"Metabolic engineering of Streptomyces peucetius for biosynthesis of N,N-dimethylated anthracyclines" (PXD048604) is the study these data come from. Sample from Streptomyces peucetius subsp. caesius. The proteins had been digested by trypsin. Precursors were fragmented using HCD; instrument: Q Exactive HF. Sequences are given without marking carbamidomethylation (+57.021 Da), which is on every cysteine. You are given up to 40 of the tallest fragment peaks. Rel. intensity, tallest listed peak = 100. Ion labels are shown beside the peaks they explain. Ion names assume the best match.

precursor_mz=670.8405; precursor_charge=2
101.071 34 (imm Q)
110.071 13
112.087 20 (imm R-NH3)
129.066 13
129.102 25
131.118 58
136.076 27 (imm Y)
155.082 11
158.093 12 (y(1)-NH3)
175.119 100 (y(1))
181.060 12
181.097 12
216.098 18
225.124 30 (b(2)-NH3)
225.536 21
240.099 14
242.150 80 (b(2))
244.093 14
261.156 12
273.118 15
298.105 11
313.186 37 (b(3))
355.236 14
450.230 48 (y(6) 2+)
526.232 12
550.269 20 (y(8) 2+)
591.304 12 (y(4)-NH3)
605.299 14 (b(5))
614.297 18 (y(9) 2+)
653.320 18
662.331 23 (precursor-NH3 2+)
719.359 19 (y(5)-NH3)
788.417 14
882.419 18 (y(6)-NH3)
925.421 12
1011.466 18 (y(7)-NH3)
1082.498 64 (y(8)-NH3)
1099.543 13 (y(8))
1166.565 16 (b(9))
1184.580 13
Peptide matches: {"LQAEYQNYRR": 0.99}
PTMs: none | Molecular formula: C58H89N19O18 | Calculated monoisotopic mass: 1339.6633 Da | From protein: Protein GrpE (grpE, A0ABY6I8V7) | Organism: Streptomyces peucetius | Order not shown by the fragments: Q6-R9